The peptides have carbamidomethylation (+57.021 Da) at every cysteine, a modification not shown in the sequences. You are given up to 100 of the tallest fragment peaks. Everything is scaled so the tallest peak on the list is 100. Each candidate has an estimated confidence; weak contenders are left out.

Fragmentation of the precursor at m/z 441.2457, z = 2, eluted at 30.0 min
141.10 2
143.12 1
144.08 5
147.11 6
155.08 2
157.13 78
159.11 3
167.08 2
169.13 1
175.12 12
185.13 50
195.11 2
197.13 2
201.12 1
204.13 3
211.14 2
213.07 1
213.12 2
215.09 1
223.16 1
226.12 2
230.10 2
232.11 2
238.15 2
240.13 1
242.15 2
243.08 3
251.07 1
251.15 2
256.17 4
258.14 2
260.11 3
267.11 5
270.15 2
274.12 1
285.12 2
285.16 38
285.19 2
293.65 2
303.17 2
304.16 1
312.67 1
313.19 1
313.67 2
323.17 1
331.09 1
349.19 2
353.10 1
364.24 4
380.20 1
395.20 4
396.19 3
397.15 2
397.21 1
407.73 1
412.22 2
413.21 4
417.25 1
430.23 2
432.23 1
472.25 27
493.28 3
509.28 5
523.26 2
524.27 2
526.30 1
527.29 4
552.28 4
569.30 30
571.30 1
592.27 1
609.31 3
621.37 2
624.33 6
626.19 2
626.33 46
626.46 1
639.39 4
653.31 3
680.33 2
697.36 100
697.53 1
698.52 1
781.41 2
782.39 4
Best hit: ALAGPPAER
Reliability: almost certain, 99%
PTMs: none; Calculated monoisotopic mass: 880.4767 Da; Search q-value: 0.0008; Observed mass: 880.477 Da
Ions assigned: 155.08 -> int(GP), 157.13 -> a2+, 175.12 -> y1+, 185.13 -> b2+, 195.11 -> int(PP), 226.12 -> int(AGP), 238.15 -> b3-H2O+, 242.15 -> int(LAG), 256.17 -> b3+, 285.16 -> y5++, 285.19 -> a4+, 304.16 -> y2+, 313.19 -> b4+, 313.67 -> y6++, 323.17 -> int(AGPP), 349.19 -> y7++, 397.21 -> y8-NH3++, 472.25 -> y4+, 552.28 -> y5-NH3+, 569.30 -> y5+, 609.31 -> y6-NH3+, 626.33 -> y6+, 680.33 -> y7-NH3+, 697.36 -> y7+

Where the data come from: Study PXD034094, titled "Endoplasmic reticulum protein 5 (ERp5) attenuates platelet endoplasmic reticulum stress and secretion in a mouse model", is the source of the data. The analysed material came from Mus musculus. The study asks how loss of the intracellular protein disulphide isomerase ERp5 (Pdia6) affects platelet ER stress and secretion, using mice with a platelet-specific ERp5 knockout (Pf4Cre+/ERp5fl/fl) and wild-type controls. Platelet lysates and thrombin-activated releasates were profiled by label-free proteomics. Recorded for this sample: genotype: wild type; material: platelet releasate; treatment: thrombin 0.5 U/ml; time: 5 min; sex: male. Digest: trypsin. Peptides were fragmented with HCD and the spectra were recorded on Q Exactive HF.